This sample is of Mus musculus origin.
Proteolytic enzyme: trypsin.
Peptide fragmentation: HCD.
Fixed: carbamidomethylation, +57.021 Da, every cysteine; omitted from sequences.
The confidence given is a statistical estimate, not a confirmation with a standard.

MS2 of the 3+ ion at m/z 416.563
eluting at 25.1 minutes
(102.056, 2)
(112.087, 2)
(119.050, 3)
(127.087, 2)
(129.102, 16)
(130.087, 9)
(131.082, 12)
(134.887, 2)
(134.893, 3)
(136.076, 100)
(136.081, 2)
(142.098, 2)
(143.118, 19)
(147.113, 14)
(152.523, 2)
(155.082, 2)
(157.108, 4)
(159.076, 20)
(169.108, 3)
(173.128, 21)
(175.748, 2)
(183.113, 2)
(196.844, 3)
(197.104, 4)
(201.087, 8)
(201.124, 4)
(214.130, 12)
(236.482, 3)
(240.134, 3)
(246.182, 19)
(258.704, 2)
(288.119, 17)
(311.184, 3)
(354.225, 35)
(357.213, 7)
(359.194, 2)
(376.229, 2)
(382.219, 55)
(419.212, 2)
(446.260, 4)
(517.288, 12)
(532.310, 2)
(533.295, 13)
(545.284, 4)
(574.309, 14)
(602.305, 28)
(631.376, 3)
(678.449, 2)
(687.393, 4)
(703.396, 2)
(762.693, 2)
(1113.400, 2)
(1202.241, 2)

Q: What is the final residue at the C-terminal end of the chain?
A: K = lysine.

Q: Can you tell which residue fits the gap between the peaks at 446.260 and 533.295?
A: The difference is 87.035, which corresponds to serine (S), residue mass 87.032.

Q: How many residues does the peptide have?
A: Residues: 12.

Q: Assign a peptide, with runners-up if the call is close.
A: RGPAYGLSAEVK [0.99]

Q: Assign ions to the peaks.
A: y1 = 147.113; y2 = 246.182; y4 = 446.260; y5 = 533.295; y7 = 703.396; b2 = 214.130; b3 = 311.184; b4 = 382.219; b5 = 545.284; b6 = 602.305; y1-H2O = 129.102; y1-NH3 = 130.087; y3-H2O = 357.213; b2-NH3 = 197.104; a4 = 354.225; a5 = 517.288; a6 = 574.309; internal GP-CO = 127.087; internal SA-CO = 131.082; internal GP = 155.082; internal SA = 159.076; internal LS-CO = 173.128; internal LS-H2O = 183.113; internal AE = 201.087; internal LS = 201.124; internal SAE = 288.119; imm E = 102.056; imm R-NH3 = 112.087; imm Y = 136.076